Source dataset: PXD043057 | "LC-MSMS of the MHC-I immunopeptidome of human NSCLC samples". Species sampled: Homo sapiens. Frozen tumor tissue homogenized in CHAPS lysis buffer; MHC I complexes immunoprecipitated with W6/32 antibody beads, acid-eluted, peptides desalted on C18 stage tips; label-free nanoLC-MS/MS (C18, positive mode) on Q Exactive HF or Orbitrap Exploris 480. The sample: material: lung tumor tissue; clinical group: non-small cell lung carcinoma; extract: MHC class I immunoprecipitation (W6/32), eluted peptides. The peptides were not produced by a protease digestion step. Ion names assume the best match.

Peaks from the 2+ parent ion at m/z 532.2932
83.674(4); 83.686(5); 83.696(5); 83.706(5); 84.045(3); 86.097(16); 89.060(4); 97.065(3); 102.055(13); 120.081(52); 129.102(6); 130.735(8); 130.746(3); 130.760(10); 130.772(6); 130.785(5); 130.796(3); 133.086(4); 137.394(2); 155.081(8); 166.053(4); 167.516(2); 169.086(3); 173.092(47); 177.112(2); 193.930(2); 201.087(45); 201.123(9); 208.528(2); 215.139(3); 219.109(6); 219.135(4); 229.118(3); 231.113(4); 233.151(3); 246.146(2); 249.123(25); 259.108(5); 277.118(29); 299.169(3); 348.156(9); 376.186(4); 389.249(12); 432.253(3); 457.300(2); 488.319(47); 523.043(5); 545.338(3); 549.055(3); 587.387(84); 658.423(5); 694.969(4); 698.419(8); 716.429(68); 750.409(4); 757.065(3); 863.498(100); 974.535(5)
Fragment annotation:
233.15,y2 +TI
389.25,y3 +R
488.32,y4 +V
587.39,y5 +V
716.43,y6 +E
863.50,y7 +F
432.25,y7 2+
201.09,b2 +AE
348.16,b3 +F
215.14,y2-H2O
698.42,y6-H2O
974.54,y8-H2O
173.09,a2
201.12,internal EV-CO
229.12,internal EV
249.12,internal EF-CO
259.11,internal EF-H2O
277.12,internal EF
376.19,internal FEV
84.05,immonium E-H2O
86.10,immonium L/I
102.06,immonium E
120.08,immonium F
Top hit: AEFEVVRTI
Confidence: 0.99
PTMs: none; Molecular formula: C48H78N12O15; Calculated monoisotopic mass: 1062.5710 Da; Bond coverage: 6 of 8; Protein match: Beta-centractin (ACTR1B, P42025); Residues: 209-217; Order taken from the database: A1-E2, T8-I9